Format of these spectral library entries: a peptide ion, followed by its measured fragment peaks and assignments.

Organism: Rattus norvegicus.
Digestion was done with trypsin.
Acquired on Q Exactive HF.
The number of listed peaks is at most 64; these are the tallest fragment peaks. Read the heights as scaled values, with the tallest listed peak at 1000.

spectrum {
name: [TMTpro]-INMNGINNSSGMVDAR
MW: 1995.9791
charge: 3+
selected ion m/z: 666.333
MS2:
pico m/z 143.118, int. 51
pico m/z 158.092, int. 32 = y1-NH3
pico m/z 172.072, int. 41 = internal NG
pico m/z 175.119, int. 93 = y1
pico m/z 184.072, int. 35 = internal NS-H2O
pico m/z 202.082, int. 23 = internal NS
pico m/z 212.067, int. 35
pico m/z 229.093, int. 53 = internal NN
pico m/z 229.130, int. 29 = y2-NH3
pico m/z 230.170, int. 31
pico m/z 240.134, int. 42
pico m/z 246.091, int. 28 = internal NM
pico m/z 246.156, int. 539 = y2
pico m/z 299.099, int. 24
pico m/z 305.215, int. 57 = cleaved tag
pico m/z 316.125, int. 21 = internal NNS
pico m/z 344.156, int. 25 = y3-NH3
pico m/z 361.183, int. 68 = y3
pico m/z 371.175, int. 25
pico m/z 390.304, int. 69 = a1
pico m/z 418.299, int. 210 = b1
pico m/z 451.320, int. 36
pico m/z 460.252, int. 60 = y4
pico m/z 504.347, int. 26 = a2
pico m/z 532.342, int. 468 = b2
pico m/z 558.356, int. 48
pico m/z 591.292, int. 44 = y5
pico m/z 635.386, int. 87 = a3
pico m/z 648.314, int. 233 = y6
pico m/z 663.382, int. 319 = b3
pico m/z 680.408, int. 39
pico m/z 712.395, int. 23
pico m/z 732.404, int. 24
pico m/z 735.346, int. 346 = y7
pico m/z 749.430, int. 31 = a4
pico m/z 760.398, int. 21 = b4-NH3
pico m/z 777.425, int. 227 = b4
pico m/z 791.506, int. 36
pico m/z 804.365, int. 29 = y8-H2O
pico m/z 806.451, int. 35 = a5
pico m/z 816.436, int. 50 = b5-H2O
pico m/z 817.421, int. 62 = b5-NH3
pico m/z 822.377, int. 270 = y8
pico m/z 834.446, int. 1000 = b5
pico m/z 881.477, int. 24
pico m/z 885.483, int. 51
pico m/z 902.509, int. 128
pico m/z 919.398, int. 64 = y9-NH3
pico m/z 919.539, int. 61 = a6
pico m/z 930.504, int. 49 = b6-NH3
pico m/z 936.420, int. 203 = y9
pico m/z 947.531, int. 104 = b6
pico m/z 1016.411, int. 65
pico m/z 1032.453, int. 23 = y10-H2O
pico m/z 1033.437, int. 221 = y10-NH3
pico m/z 1050.464, int. 437 = y10
pico m/z 1061.432, int. 47
pico m/z 1061.571, int. 27 = b7
pico m/z 1170.653, int. 33
pico m/z 1175.672, int. 164
pico m/z 1220.571, int. 29 = y12
pico m/z 1331.799, int. 186
pico m/z 1835.953, int. 22
pico m/z 1840.965, int. 41
}
Estimated confidence: 99%

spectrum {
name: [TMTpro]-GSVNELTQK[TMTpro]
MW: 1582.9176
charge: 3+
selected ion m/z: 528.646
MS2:
pico m/z 110.071, int. 119
pico m/z 119.082, int. 63
pico m/z 159.092, int. 20
pico m/z 194.648, int. 23
pico m/z 195.077, int. 22
pico m/z 197.129, int. 23 = internal LT-H2O
pico m/z 214.119, int. 20 = internal VN
pico m/z 215.139, int. 46 = internal LT
pico m/z 224.646, int. 35
pico m/z 226.082, int. 81 = internal NE-H2O
pico m/z 226.164, int. 22 = y1++
pico m/z 230.114, int. 47 = internal TQ
pico m/z 230.170, int. 71
pico m/z 233.180, int. 28
pico m/z 244.093, int. 94 = internal NE
pico m/z 251.669, int. 19
pico m/z 281.188, int. 78
pico m/z 305.215, int. 92 = cleaved tag
pico m/z 331.694, int. 22
pico m/z 340.717, int. 20 = y3++
pico m/z 362.236, int. 62 = b1
pico m/z 388.288, int. 47
pico m/z 421.273, int. 25 = a2
pico m/z 431.258, int. 59 = b2-H2O
pico m/z 435.241, int. 26
pico m/z 449.268, int. 370 = b2
pico m/z 450.317, int. 25
pico m/z 451.320, int. 615 = y1
pico m/z 504.311, int. 25
pico m/z 520.342, int. 146 = a3
pico m/z 530.326, int. 46 = b3-H2O
pico m/z 547.331, int. 20
pico m/z 548.337, int. 446 = b3
pico m/z 561.370, int. 38 = y2-H2O
pico m/z 562.352, int. 288 = y2-NH3
pico m/z 565.363, int. 24
pico m/z 579.379, int. 355 = y2
pico m/z 588.310, int. 39
pico m/z 602.347, int. 59
pico m/z 634.385, int. 51 = a4
pico m/z 645.389, int. 38
pico m/z 661.377, int. 32
pico m/z 662.379, int. 640 = b4
pico m/z 679.425, int. 20
pico m/z 680.427, int. 473 = y3
pico m/z 690.412, int. 20
pico m/z 725.369, int. 21
pico m/z 746.400, int. 23
pico m/z 763.427, int. 195 = a5
pico m/z 774.395, int. 72 = b5-NH3
pico m/z 775.498, int. 21 = y4-H2O
pico m/z 790.420, int. 33
pico m/z 791.422, int. 1000 = b5
pico m/z 793.511, int. 42 = y4
pico m/z 859.486, int. 21
pico m/z 876.511, int. 24 = a6
pico m/z 904.504, int. 74 = b6
pico m/z 987.544, int. 23 = b7-H2O
pico m/z 1005.554, int. 34 = b7
pico m/z 1032.540, int. 25
pico m/z 1272.746, int. 22
pico m/z 1422.853, int. 20
pico m/z 1426.866, int. 54
pico m/z 1548.888, int. 20
}
Estimated confidence: 99%

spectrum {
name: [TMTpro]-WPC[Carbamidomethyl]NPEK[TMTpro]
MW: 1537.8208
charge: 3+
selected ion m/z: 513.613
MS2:
pico m/z 110.071, int. 166
pico m/z 141.102, int. 29
pico m/z 155.118, int. 67
pico m/z 181.097, int. 49
pico m/z 183.113, int. 74
pico m/z 199.108, int. 122
pico m/z 200.139, int. 375
pico m/z 207.124, int. 32
pico m/z 209.092, int. 61
pico m/z 227.103, int. 63
pico m/z 228.134, int. 56
pico m/z 230.170, int. 63
pico m/z 235.119, int. 50
pico m/z 272.136, int. 24
pico m/z 296.173, int. 29
pico m/z 301.164, int. 39
pico m/z 305.215, int. 76 = cleaved tag
pico m/z 323.225, int. 76
pico m/z 323.675, int. 74
pico m/z 364.161, int. 32
pico m/z 388.288, int. 45
pico m/z 391.221, int. 28
pico m/z 402.193, int. 28
pico m/z 451.320, int. 494 = y1
pico m/z 478.252, int. 109
pico m/z 492.268, int. 29
pico m/z 499.263, int. 125
pico m/z 506.248, int. 36
pico m/z 517.277, int. 29
pico m/z 520.263, int. 25
pico m/z 522.297, int. 31
pico m/z 562.352, int. 94 = y2-H2O
pico m/z 580.363, int. 422 = y2
pico m/z 596.315, int. 47
pico m/z 601.321, int. 45
pico m/z 607.295, int. 71
pico m/z 629.316, int. 140
pico m/z 635.290, int. 74
pico m/z 671.327, int. 71
pico m/z 677.416, int. 1000 = y3
pico m/z 688.353, int. 107
pico m/z 699.322, int. 26
pico m/z 705.380, int. 397
pico m/z 716.348, int. 121
pico m/z 730.364, int. 27 = b3-H2O
pico m/z 733.375, int. 541
pico m/z 748.374, int. 31 = b3
pico m/z 758.358, int. 107
pico m/z 788.448, int. 37
pico m/z 817.393, int. 34
pico m/z 834.422, int. 321 = a4
pico m/z 845.388, int. 48 = b4-NH3
pico m/z 862.417, int. 379 = b4
pico m/z 1040.564, int. 41
pico m/z 1040.572, int. 46
pico m/z 1156.579, int. 191
pico m/z 1196.671, int. 89
pico m/z 1293.679, int. 64
pico m/z 1311.698, int. 258
pico m/z 1321.683, int. 36
pico m/z 1346.667, int. 30
pico m/z 1416.757, int. 40
pico m/z 1424.783, int. 83
pico m/z 1434.767, int. 134
}
Estimated confidence: 90%

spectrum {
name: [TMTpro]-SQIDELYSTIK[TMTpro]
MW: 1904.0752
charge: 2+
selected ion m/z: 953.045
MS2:
pico m/z 120.081, int. 13
pico m/z 136.076, int. 20 = Y immonium
pico m/z 230.170, int. 91
pico m/z 232.177, int. 23
pico m/z 233.180, int. 40
pico m/z 305.215, int. 64 = cleaved tag
pico m/z 323.226, int. 16
pico m/z 364.252, int. 12 = a1
pico m/z 388.288, int. 17
pico m/z 392.247, int. 82 = b1
pico m/z 451.320, int. 254 = y1
pico m/z 492.311, int. 18 = a2
pico m/z 502.296, int. 18 = b2-H2O
pico m/z 520.306, int. 107 = b2
pico m/z 564.405, int. 97 = y2
pico m/z 605.395, int. 40 = a3
pico m/z 633.390, int. 86 = b3
pico m/z 665.453, int. 102 = y3
pico m/z 734.474, int. 12 = y4-H2O
pico m/z 748.417, int. 232 = b4
pico m/z 752.485, int. 180 = y4
pico m/z 800.942, int. 11
pico m/z 849.465, int. 42 = a5
pico m/z 877.460, int. 254 = b5
pico m/z 915.548, int. 159 = y5
pico m/z 962.549, int. 39 = a6
pico m/z 972.527, int. 11 = b6-H2O
pico m/z 990.544, int. 263 = b6
pico m/z 1000.551, int. 12
pico m/z 1028.633, int. 74 = y6
pico m/z 1125.613, int. 34 = a7
pico m/z 1138.661, int. 20
pico m/z 1153.608, int. 188 = b7
pico m/z 1157.676, int. 103 = y7
pico m/z 1212.648, int. 11 = a8
pico m/z 1222.631, int. 44 = b8-H2O
pico m/z 1240.640, int. 80 = b8
pico m/z 1272.703, int. 82 = y8
pico m/z 1279.646, int. 26
pico m/z 1297.666, int. 18
pico m/z 1305.667, int. 25
pico m/z 1323.676, int. 116 = b9-H2O
pico m/z 1341.687, int. 54 = b9
pico m/z 1385.787, int. 42 = y9
pico m/z 1426.774, int. 12 = a10
pico m/z 1436.762, int. 73 = b10-H2O
pico m/z 1454.771, int. 40 = b10
pico m/z 1513.849, int. 25 = y10
pico m/z 1519.800, int. 13
pico m/z 1582.833, int. 11
pico m/z 1584.810, int. 13
pico m/z 1600.877, int. 43
pico m/z 1672.915, int. 23
pico m/z 1675.923, int. 35
pico m/z 1713.943, int. 15
pico m/z 1725.931, int. 56
pico m/z 1729.944, int. 70
pico m/z 1735.924, int. 22
pico m/z 1743.947, int. 355
pico m/z 1748.962, int. 419
pico m/z 1869.063, int. 15
pico m/z 1887.070, int. 102
pico m/z 1898.992, int. 19
pico m/z 1904.082, int. 1000
}
Estimated confidence: 99%

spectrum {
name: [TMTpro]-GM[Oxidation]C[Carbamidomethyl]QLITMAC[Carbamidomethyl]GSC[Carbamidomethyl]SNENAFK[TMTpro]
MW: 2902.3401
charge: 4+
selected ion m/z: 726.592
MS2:
pico m/z 110.071, int. 154
pico m/z 120.081, int. 195 = F immonium
pico m/z 158.092, int. 50
pico m/z 175.119, int. 150
pico m/z 178.065, int. 65
pico m/z 198.087, int. 78
pico m/z 205.101, int. 62 = internal TM-CO
pico m/z 215.139, int. 55 = internal IT
pico m/z 230.170, int. 107
pico m/z 233.096, int. 67 = internal TM
pico m/z 233.180, int. 52
pico m/z 244.093, int. 51 = internal NE
pico m/z 262.150, int. 65
pico m/z 263.653, int. 218
pico m/z 287.081, int. 49 = internal C[Carbamidomethyl]GS-H2O
pico m/z 289.097, int. 135 = internal C[Carbamidomethyl]Q
pico m/z 298.164, int. 50
pico m/z 305.092, int. 76 = internal C[Carbamidomethyl]GS
pico m/z 305.215, int. 124 = cleaved tag
pico m/z 318.123, int. 136
pico m/z 323.225, int. 156
pico m/z 362.236, int. 121 = b1
pico m/z 388.290, int. 80
pico m/z 448.234, int. 465
pico m/z 450.317, int. 59
pico m/z 451.320, int. 760 = y1
pico m/z 509.271, int. 640 = b2
pico m/z 578.293, int. 120
pico m/z 597.386, int. 56
pico m/z 598.389, int. 649 = y2
pico m/z 635.315, int. 50
pico m/z 669.302, int. 258 = b3
pico m/z 669.426, int. 306 = y3
pico m/z 686.329, int. 307
pico m/z 706.353, int. 144
pico m/z 709.296, int. 81
pico m/z 733.362, int. 211 = b4-CH4SO
pico m/z 762.432, int. 98
pico m/z 769.366, int. 51 = a4
pico m/z 783.469, int. 220 = y4
pico m/z 796.359, int. 51
pico m/z 797.361, int. 1000 = b4
pico m/z 846.446, int. 141 = b5-CH4SO
pico m/z 865.427, int. 71
pico m/z 882.451, int. 95 = a5
pico m/z 894.495, int. 49 = y5-H2O
pico m/z 910.445, int. 800 = b5
pico m/z 912.511, int. 70 = y5
pico m/z 959.532, int. 60 = b6-CH4SO
pico m/z 978.470, int. 70
pico m/z 1023.529, int. 190 = b6
pico m/z 1026.553, int. 68 = y6
pico m/z 1052.469, int. 92
pico m/z 1080.464, int. 119
pico m/z 1098.472, int. 134
pico m/z 1106.564, int. 172 = b7-H2O
pico m/z 1113.586, int. 72 = y7
pico m/z 1124.577, int. 233 = b7
pico m/z 1238.744, int. 55
pico m/z 1451.906, int. 164
pico m/z 1455.862, int. 78
pico m/z 1592.921, int. 171
pico m/z 1706.006, int. 62
pico m/z 1853.077, int. 105
}
Estimated confidence: 99%

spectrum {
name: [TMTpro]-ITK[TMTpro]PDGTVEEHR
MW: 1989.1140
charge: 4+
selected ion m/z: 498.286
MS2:
pico m/z 110.071, int. 88 = H immonium
pico m/z 173.129, int. 36
pico m/z 175.119, int. 175 = y1
pico m/z 185.092, int. 44 = internal PD-CO
pico m/z 194.648, int. 22
pico m/z 195.656, int. 125
pico m/z 213.087, int. 129 = internal PD
pico m/z 230.170, int. 39
pico m/z 270.109, int. 65 = internal PDG
pico m/z 295.152, int. 32 = y2-NH3
pico m/z 305.215, int. 232 = cleaved tag
pico m/z 312.178, int. 231 = y2
pico m/z 323.225, int. 63
pico m/z 325.152, int. 42
pico m/z 353.146, int. 49
pico m/z 388.288, int. 168
pico m/z 390.304, int. 43 = a1
pico m/z 418.299, int. 186 = b1
pico m/z 423.212, int. 26 = y3-H2O
pico m/z 441.221, int. 159 = y3
pico m/z 451.320, int. 24
pico m/z 461.829, int. 23
pico m/z 475.827, int. 82
pico m/z 501.336, int. 94 = b2-H2O
pico m/z 519.346, int. 96 = b2
pico m/z 534.358, int. 34 = internal TK[TMTpro]
pico m/z 536.373, int. 43
pico m/z 552.253, int. 113 = y4-H2O
pico m/z 560.316, int. 27
pico m/z 570.263, int. 517 = y4
pico m/z 669.332, int. 292 = y5
pico m/z 770.380, int. 57 = y6
pico m/z 791.513, int. 79
pico m/z 794.524, int. 25
pico m/z 795.528, int. 30
pico m/z 796.529, int. 75
pico m/z 807.488, int. 26
pico m/z 809.391, int. 31 = y7-H2O
pico m/z 810.499, int. 24
pico m/z 812.504, int. 34
pico m/z 827.401, int. 205 = y7
pico m/z 882.534, int. 76
pico m/z 907.620, int. 48
pico m/z 923.654, int. 209 = a3
pico m/z 924.414, int. 56 = y8-H2O
pico m/z 933.638, int. 48 = b3-H2O
pico m/z 942.428, int. 188 = y8
pico m/z 951.649, int. 1000 = b3
pico m/z 967.623, int. 158
pico m/z 995.617, int. 55
pico m/z 1008.610, int. 37
pico m/z 1021.470, int. 76 = y9-H2O
pico m/z 1039.481, int. 168 = y9
pico m/z 1147.663, int. 36
pico m/z 1163.729, int. 192 = b5
pico m/z 1164.673, int. 21
pico m/z 1220.750, int. 226 = b6
pico m/z 1275.790, int. 33
pico m/z 1277.770, int. 61
pico m/z 1293.803, int. 113 = a7
pico m/z 1303.788, int. 175 = b7-H2O
pico m/z 1321.799, int. 197 = b7
pico m/z 1374.861, int. 27
pico m/z 1420.868, int. 23 = b8
}
Estimated confidence: 99%